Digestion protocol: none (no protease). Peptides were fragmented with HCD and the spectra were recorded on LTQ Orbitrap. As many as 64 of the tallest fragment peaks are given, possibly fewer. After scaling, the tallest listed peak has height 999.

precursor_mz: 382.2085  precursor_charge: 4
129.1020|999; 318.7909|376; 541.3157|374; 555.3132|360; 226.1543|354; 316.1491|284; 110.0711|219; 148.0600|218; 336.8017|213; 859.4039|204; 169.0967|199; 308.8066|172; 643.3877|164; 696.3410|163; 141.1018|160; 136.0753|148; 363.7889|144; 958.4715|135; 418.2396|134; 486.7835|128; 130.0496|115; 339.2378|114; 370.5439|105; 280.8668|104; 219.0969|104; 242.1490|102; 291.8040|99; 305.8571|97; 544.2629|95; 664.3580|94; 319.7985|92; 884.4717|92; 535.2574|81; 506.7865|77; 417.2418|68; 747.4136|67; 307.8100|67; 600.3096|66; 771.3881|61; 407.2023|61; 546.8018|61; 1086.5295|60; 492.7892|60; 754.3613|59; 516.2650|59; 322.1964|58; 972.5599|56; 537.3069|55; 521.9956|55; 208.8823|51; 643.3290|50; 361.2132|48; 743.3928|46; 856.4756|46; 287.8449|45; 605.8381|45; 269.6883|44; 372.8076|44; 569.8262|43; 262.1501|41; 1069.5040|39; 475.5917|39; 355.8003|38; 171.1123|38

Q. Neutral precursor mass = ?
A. Neutral mass = 4 × (m/z − 1.00728) = 1524.805 Da.

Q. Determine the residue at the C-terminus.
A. It is glutamate (E).

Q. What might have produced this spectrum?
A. TPKIQVYSRHPAE (confidence 0.99)

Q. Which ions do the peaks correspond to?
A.
m/z 110.07: imm(H)
m/z 130.05: y1-H2O
m/z 136.08: imm(Y)
m/z 148.06: y1
m/z 171.11: a2
m/z 219.10: y2
m/z 316.15: y3
m/z 339.24: int. PKI
m/z 407.20: int. YSR
m/z 475.59: y12^3
m/z 535.26: y9-NH3^2
m/z 537.31: b9^2
m/z 544.26: int. YSRH
m/z 600.31: y10^2
m/z 605.84: b10^2
m/z 664.36: y11^2
m/z 696.34: y6
m/z 859.40: y7
m/z 958.47: y8
m/z 1069.50: y9-NH3
m/z 1086.53: y9